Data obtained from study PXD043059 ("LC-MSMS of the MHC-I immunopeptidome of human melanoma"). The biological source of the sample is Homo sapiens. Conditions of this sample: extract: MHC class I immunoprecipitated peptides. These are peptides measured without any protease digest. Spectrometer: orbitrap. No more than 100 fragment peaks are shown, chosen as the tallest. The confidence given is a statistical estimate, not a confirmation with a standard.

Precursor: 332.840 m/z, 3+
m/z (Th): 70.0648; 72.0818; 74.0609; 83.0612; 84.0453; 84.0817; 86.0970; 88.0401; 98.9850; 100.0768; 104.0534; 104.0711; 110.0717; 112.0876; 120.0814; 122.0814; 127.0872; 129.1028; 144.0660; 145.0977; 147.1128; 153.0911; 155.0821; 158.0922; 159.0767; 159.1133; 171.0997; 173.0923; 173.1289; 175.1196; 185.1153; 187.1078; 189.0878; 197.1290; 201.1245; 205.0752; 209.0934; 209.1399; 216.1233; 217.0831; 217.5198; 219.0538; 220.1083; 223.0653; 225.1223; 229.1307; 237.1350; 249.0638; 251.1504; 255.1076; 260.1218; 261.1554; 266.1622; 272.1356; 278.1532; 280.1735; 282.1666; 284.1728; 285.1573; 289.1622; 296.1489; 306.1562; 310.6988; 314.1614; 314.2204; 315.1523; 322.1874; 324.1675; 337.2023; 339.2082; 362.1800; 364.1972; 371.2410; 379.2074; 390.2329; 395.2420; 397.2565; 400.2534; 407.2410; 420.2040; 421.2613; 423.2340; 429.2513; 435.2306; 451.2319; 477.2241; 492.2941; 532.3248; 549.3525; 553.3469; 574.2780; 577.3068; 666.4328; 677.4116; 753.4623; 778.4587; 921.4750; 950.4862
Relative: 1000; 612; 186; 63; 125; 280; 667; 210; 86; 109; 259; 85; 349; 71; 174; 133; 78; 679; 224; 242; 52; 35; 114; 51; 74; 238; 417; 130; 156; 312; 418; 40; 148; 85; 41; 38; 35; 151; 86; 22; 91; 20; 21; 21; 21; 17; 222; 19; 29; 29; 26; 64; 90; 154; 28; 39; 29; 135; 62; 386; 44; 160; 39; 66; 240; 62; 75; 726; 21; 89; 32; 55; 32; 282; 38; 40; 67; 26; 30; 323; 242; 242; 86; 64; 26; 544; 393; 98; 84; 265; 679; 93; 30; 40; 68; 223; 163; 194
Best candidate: SVHVPGMNR
Certainty: 0.99
Modified residues: none; Backbone bonds with an ion: 7 of 8; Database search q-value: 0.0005; Protein's organism: Homo sapiens
Peak identities: 70.0648 -> imm. P, 72.0818 -> imm. V, 104.0534 -> imm. M, 110.0717 -> imm. H, 112.0876 -> imm. R-NH3, 158.0922 -> y1-NH3, 159.1133 -> a2, 175.1196 -> y1, 187.1078 -> b2, 225.1223 -> y6 3+, 272.1356 -> y2-NH3, 289.1622 -> y2, 306.1562 -> b3-H2O, 324.1675 -> b3, 395.2420 -> a4, 420.2040 -> y3, 423.2340 -> b4, 477.2241 -> y4, 574.2780 -> y5, 577.3068 -> b6